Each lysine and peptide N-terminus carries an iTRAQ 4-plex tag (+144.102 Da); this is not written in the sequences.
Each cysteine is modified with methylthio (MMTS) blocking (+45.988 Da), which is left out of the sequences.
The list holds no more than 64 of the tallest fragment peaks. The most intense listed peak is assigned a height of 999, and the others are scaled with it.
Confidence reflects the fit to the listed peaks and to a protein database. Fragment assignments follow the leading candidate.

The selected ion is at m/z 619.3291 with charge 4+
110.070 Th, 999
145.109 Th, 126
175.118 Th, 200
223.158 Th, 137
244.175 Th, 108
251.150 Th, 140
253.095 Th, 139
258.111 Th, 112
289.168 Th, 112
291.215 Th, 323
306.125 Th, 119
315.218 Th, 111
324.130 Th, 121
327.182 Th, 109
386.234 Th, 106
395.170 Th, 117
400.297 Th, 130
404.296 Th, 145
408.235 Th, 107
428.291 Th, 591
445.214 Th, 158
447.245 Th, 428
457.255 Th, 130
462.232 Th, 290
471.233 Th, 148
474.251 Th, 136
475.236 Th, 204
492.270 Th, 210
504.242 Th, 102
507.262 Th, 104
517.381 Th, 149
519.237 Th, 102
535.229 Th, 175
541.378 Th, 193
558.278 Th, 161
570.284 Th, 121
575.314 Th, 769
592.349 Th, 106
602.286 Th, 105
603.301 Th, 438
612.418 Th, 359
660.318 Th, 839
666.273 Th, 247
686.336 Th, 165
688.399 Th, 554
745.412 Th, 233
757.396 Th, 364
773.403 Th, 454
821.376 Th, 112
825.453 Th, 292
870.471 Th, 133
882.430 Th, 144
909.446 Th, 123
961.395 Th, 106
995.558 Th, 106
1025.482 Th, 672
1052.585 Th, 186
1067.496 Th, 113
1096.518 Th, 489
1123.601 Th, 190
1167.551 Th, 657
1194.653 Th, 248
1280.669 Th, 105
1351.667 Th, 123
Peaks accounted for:
m/z 175.118: y1 +R
m/z 462.232: y4 +GTE
m/z 575.314: y5 +I
m/z 688.399: y6 +I
m/z 825.453: y7 +H
m/z 995.558: y9 +GL
m/z 1052.585: y10 +G
m/z 1123.601: y11 +A
m/z 1194.653: y12 +A
m/z 289.168: b2 +SG
m/z 475.236: b3 +W
m/z 603.301: b4 +Q
m/z 660.318: b5 +G
m/z 773.403: b6 +L
m/z 1025.482: b8 +HD
m/z 1096.518: b9 +A
m/z 1167.551: b10 +A
m/z 1280.669: b11 +I
m/z 1351.667: b12 +A
m/z 558.278: y5-17
m/z 504.242: b8-18^2+
m/z 447.245: a3
m/z 745.412: a6
m/z 251.150: int. LH
m/z 324.130: int. HDA
m/z 110.070: immonium H
m/z 145.109: cleaved tag
Top candidate: SGWQGLHDAAIAAGGLHIIGTER, probability 0.99
Elemental formula: C106[13C]3H172N33[15N]O32
Calculated mass: 2473.2948 Da
Mass error: -3.0 ppm
Share of listed intensity explained: 60%
Cleavages seen: 17 of 22
Protein's organism: Acidithiobacillus ferrooxidans
Observed mass: 2473.287 Da
Stretches of unproven order: S1-G2, H7-D8, G15-L16, G20-E22

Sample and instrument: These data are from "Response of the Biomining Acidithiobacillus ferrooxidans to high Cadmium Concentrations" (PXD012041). Taxonomy: Acidithiobacillus ferrooxidans ATCC 53993. Conditions of this sample: strain: ATCC 53993; material: cells; itraq mix: control (114), adapted to 100 mM CdSO4 (115), 60 min shock in 75 mM CdSO4 (116). Proteolytic enzyme: trypsin. Instrument for these spectra: TripleTOF 5600.